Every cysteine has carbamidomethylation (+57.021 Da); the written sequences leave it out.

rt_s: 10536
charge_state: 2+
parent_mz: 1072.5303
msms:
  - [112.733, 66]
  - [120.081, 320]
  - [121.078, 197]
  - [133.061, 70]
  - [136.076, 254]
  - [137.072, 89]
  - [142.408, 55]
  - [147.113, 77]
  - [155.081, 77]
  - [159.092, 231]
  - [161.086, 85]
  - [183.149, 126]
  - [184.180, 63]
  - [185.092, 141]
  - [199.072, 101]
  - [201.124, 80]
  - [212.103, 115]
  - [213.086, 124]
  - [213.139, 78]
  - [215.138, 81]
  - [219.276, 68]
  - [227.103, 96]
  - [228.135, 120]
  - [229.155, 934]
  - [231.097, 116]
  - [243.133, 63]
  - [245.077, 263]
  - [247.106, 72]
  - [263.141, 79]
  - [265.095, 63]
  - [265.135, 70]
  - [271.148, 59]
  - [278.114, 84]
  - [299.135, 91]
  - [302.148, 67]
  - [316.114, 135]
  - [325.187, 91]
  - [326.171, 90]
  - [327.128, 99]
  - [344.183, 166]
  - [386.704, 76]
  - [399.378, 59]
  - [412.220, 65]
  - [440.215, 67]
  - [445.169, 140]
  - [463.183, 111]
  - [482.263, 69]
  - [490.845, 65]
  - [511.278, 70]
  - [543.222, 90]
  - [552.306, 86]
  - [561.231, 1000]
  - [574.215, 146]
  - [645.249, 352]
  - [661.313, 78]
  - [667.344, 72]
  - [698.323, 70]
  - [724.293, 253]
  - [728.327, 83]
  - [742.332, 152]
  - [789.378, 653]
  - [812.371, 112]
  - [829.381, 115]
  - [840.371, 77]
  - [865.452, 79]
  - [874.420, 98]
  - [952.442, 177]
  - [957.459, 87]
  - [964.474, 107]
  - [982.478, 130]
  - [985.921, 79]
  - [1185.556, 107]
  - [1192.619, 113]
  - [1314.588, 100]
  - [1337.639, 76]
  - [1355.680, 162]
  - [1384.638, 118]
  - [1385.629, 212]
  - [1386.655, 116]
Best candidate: VAGGPLGDVTDPIYPGGSFDPL
Confidence: fairly high
Mods: none | Bonds covered: 8 of 21 | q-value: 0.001 | Neutral mass: 2143.046 Da | Termini: one end was not made by the enzyme
Assignments: y2 = 229.155, y3 = 344.183, y8 = 789.378, y9 = 952.442, b3 = 228.135, b7 = 552.306, b8 = 667.344, b11 = 982.478, b13 = 1192.619, b14 = 1355.680, y3-H2O = 326.171, b11-H2O = 964.474, internal-GGP = 212.103, internal-PGGS = 299.135, internal-GGPL = 325.187, internal-PLGDV = 482.263, internal-PGGSFD = 561.231, imm F = 120.081, imm Y = 136.076

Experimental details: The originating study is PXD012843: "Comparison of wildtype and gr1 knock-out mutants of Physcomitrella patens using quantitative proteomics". Origin (species): Physcomitrium patens. Sample details: material: protonema; treatment: high light; time: 1 h; mixed genotypes: wild type background (plastid roGFP2 sensor line) and gr1 knockout. Digestion enzyme: trypsin. MS/MS on Q Exactive, fragmentation by HCD.